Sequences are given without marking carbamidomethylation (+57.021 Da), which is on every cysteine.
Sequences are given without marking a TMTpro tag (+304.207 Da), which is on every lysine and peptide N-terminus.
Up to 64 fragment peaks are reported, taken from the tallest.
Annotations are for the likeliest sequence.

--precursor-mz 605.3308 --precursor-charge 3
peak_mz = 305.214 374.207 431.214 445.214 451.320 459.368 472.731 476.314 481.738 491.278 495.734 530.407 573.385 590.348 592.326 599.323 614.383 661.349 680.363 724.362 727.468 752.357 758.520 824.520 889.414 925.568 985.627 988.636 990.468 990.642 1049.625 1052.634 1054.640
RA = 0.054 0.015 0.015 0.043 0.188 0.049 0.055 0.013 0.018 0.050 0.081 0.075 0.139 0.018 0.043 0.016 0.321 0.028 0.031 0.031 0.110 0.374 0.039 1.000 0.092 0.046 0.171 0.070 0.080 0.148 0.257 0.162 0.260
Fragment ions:
mz,ion
305.21,tag ion
374.21,int(PLY)
445.21,b5++
451.32,y1
491.28,b2
495.73,b6++
592.33,b3
599.32,precursor-H2O+++
614.38,y2
724.36,a4
727.47,y3
752.36,b4
824.52,y4
889.41,b5
925.57,y5
990.47,b6
Leading candidate: GETCHTPLYK
Match confidence: 99%
Could also be: none
Modified residues: only the fixed ones | Molecular formula: C68[13C]14H130N16[15N]4O23S | Monoisotopic mass: 1812.9690 Da | Intensity explained: 62% | Backbone bonds with an ion: 8 of 9 | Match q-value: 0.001 | Source protein: Contactin-associated protein 1 (CNTNAP1, P78357) | Position in protein: 573-582 | Measured neutral mass: 1812.971 Da | Stretches of unproven order: G1-E2

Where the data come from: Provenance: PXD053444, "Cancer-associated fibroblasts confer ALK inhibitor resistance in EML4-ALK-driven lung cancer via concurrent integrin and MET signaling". The biological source of the sample is Homo sapiens. The sample: run type: fraction series; extract: whole proteome (no phospho-enrichment); tmt channels: vehicle (DMSO) or ALK inhibitor (AL1), monoculture or coculture with fibroblasts, 4 replicates each; fraction: 14. Enzyme used for proteolysis: trypsin. Note that the instrument was Q Exactive.